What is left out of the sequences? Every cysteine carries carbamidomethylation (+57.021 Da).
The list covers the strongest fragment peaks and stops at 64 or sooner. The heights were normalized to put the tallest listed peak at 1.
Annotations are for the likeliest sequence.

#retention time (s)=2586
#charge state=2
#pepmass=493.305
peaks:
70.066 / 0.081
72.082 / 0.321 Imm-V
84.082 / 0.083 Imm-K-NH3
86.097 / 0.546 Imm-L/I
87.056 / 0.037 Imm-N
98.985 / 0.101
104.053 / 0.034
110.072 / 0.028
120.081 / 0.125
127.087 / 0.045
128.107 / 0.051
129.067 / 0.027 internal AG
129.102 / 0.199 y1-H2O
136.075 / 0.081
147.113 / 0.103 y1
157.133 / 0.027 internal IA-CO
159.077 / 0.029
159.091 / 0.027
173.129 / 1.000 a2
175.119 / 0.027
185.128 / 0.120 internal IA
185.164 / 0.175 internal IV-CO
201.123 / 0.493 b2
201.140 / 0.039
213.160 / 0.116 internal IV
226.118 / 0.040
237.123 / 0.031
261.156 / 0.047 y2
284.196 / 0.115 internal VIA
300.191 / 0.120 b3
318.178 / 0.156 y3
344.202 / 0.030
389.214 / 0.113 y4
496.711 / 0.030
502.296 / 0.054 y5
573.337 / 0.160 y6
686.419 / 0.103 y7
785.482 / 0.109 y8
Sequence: SIVIALAGNK
Reliability: confident
Modified residues: none
Share of listed intensity explained: 84%
Bonds covered: 8 of 9
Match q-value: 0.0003
Protein match: Ras-related protein Rab-5B (RAB5B, P61020)
Location: 125-134
Organism: Homo sapiens
Observed mass: 984.595 Da
Specificity: one end was not made by the enzyme

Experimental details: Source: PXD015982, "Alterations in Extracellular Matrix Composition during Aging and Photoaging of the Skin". Source organism: Homo sapiens. Recorded for this sample: material: skin, hip; extract: cellular fraction (NaCl/CHAPS). Cleaved with trypsin. The instrument was LTQ Orbitrap Velos.